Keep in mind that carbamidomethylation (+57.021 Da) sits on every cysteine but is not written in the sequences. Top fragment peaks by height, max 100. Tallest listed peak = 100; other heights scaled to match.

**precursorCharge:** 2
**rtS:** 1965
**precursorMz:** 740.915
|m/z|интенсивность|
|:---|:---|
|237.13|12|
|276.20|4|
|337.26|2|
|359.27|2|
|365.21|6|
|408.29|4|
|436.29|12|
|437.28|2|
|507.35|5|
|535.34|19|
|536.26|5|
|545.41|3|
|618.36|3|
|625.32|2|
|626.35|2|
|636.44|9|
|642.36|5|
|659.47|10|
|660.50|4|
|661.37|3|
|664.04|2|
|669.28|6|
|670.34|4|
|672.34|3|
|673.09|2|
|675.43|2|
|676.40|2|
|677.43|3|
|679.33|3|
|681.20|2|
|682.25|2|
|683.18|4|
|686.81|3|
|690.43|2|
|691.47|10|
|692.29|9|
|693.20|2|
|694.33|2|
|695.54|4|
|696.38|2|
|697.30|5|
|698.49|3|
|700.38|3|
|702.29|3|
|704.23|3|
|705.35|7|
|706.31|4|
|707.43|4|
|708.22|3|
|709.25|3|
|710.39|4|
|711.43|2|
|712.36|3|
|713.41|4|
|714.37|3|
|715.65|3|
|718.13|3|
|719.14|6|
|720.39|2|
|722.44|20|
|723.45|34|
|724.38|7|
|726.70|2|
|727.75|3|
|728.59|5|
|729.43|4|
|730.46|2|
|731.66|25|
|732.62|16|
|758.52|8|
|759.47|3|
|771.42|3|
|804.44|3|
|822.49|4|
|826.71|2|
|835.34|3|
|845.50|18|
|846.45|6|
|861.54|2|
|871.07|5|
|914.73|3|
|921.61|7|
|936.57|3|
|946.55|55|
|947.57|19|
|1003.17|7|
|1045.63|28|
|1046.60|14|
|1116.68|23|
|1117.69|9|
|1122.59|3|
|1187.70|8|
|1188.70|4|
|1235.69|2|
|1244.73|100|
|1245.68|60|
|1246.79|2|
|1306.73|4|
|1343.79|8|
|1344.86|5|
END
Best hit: HVGAAVTSVNSVLAR
P(correct): 0.99
Elemental formula: C63H109N21O20
Monoisotopic mass: 1479.8158 Da
Explained intensity: 68%
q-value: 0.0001
From protein: superoxide dismutase (MSD3, A8J3M8)
Observed mass: 1479.815 Da
Ions assigned: 359.27: y3 | 545.41: y5 | 659.47: y6 | 758.52: y7 | 845.50: y8 | 946.55: y9 | 1045.63: y10 | 1116.68: y11 | 1187.70: y12 | 1244.73: y13 | 1343.79: y14 | 237.13: b2 | 365.21: b4 | 436.29: b5 | 535.34: b6 | 636.44: b7 | 723.45: b8 | 822.49: b9 | 936.57: b10 | 1122.59: b12 | 1235.69: b13 | 1306.73: b14 | 642.36: y6-NH3 | 276.20: b3-H2O | 618.36: b7-H2O | 705.35: b8-H2O | 804.44: b9-H2O | 337.26: a4 | 408.29: a5 | 507.35: a6 | 437.28: b5 13C | 536.26: b6 13C | 660.50: y6 13C | 706.31: b8-H2O 13C | 724.38: b8 13C | 759.47: y7 13C | 846.45: y8 13C | 947.57: y9 13C | 1046.60: y10 13C | 1117.69: y11 13C | 1188.70: y12 13C | 1245.68: y13 13C | 1344.86: y14 13C

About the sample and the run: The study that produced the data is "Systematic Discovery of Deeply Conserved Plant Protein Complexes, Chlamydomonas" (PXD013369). Sample source (organism): Chlamydomonas reinhardtii. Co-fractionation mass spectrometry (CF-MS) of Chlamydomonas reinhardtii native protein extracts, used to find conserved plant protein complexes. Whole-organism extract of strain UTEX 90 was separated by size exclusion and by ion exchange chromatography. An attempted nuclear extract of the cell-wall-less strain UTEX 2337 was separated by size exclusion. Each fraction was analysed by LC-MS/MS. The sample: run type: fraction series; material: whole cells; fraction: 50. The sample was digested using trypsin. Peptides were fragmented with CID. The fragment scans are low resolution (about ±0.5 m/z).